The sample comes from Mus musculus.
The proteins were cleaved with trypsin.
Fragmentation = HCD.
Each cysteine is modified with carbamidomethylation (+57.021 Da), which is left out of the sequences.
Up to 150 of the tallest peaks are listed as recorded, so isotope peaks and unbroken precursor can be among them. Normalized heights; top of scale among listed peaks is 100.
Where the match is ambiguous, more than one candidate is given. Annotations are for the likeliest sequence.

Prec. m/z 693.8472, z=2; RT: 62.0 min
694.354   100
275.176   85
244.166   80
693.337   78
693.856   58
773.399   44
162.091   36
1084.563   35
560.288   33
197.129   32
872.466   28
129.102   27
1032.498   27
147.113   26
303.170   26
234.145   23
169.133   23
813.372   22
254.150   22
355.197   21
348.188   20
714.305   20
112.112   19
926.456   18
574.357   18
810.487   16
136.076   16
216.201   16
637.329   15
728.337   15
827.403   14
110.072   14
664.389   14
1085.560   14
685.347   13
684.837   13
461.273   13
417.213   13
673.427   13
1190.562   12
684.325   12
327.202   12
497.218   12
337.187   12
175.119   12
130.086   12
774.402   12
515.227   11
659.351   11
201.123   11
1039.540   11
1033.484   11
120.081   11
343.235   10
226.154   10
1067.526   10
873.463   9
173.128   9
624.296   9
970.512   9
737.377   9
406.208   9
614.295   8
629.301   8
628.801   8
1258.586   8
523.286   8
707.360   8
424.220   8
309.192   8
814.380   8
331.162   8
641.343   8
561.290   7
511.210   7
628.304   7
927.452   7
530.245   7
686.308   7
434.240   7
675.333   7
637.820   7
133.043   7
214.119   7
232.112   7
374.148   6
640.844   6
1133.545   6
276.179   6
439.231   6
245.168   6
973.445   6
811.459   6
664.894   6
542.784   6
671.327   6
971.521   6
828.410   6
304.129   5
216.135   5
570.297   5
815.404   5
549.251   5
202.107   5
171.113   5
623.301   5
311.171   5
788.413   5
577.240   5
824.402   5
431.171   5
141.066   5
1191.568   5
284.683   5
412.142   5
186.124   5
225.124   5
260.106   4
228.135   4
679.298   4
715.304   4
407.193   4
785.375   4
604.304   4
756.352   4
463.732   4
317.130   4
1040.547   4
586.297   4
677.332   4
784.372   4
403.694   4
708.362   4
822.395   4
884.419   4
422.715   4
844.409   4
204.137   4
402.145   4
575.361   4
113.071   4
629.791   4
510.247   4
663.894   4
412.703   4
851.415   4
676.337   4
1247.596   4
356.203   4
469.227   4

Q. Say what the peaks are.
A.
147.113,y1 +K
244.166,y2 +P
343.235,y3 +V
560.288,y5 +GC
659.351,y6 +V
773.399,y7 +N
872.466,y8 +V
1032.498,y9 +C
1133.545,y10 +T
1190.562,y11 +G
1247.596,y12 +G
624.296,y12 2+
197.129,b2 +[Delta:H(2)C(2)]-LG
254.150,b3 +G
355.197,b4 +T
515.227,b5 +C
614.295,b6 +V
728.337,b7 +N
827.403,b8 +V
129.102,y1-H2O
130.086,y1-NH3
337.187,b4-H2O
497.218,b5-H2O
112.112,a1
169.133,a2
226.154,a3
327.202,a4
586.297,a6
684.837,prec-H2O 2+
317.130,internal VGC
374.148,internal CVN
431.171,internal NVGC
133.043,imm(C(cam))
245.168,y2 isotope
356.203,b4 isotope
561.290,y5 isotope
774.402,y7 isotope
828.410,b8 isotope
873.463,y8 isotope
1191.568,y11 isotope

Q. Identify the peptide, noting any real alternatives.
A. [Delta:H(2)C(2)]-LGGTCVNVGCVPK [highly likely, 90%]

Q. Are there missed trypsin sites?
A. Zero missed sites.

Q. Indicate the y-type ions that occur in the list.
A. y1, y2, y3, y5, y6, y7, y8, y9, y10, y11 and y12.

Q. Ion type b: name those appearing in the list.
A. b2, b3, b4, b5, b6, b7 and b8.